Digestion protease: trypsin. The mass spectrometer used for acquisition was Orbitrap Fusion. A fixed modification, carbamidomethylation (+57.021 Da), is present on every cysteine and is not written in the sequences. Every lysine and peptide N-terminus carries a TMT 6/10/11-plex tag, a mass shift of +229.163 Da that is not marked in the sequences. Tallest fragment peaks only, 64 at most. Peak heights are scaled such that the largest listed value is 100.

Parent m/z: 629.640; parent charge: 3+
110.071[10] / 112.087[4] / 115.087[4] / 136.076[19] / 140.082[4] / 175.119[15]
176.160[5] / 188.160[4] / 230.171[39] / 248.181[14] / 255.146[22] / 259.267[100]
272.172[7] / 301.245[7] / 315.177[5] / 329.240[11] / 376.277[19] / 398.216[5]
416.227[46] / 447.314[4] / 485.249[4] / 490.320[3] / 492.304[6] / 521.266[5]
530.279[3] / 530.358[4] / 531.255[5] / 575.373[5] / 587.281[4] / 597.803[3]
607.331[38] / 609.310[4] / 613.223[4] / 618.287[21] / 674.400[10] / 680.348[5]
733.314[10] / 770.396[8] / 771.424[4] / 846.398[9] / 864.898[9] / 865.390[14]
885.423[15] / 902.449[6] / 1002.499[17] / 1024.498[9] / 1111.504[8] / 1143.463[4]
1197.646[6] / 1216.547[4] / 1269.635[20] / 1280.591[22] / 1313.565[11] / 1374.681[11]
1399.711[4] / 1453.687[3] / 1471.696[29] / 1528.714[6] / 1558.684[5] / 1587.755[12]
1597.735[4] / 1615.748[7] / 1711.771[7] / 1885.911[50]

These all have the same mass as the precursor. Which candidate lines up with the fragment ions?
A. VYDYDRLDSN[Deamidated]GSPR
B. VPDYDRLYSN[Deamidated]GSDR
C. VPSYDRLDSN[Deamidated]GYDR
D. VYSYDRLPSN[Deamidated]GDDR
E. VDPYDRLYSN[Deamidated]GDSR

A fits best. The b and y ions that match come to 20 for A, 3 for B, 3 for C, 4 for D and 3 for E.

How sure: 0.99
Labelled peaks:
Imm-R-NH3: 112.087
Imm-Y: 136.076
y1: 175.119
intact tag: 230.171
y2-NH3: 255.146
y2: 272.172
a1: 301.245
b1: 329.240
y4-H2O: 398.216
y4: 416.227
b2: 492.304
b6^2: 521.266
y5: 531.255
b3: 607.331
y6: 618.287
y7: 733.314
b4: 770.396
y8: 846.398
b5: 885.423
y9: 1002.499
b6-NH3: 1024.498
b8: 1269.635
y11: 1280.591
b10-H2O: 1453.687
b10: 1471.696
b11: 1528.714
y13: 1558.684
a12: 1587.755
b12-H2O: 1597.735
b12: 1615.748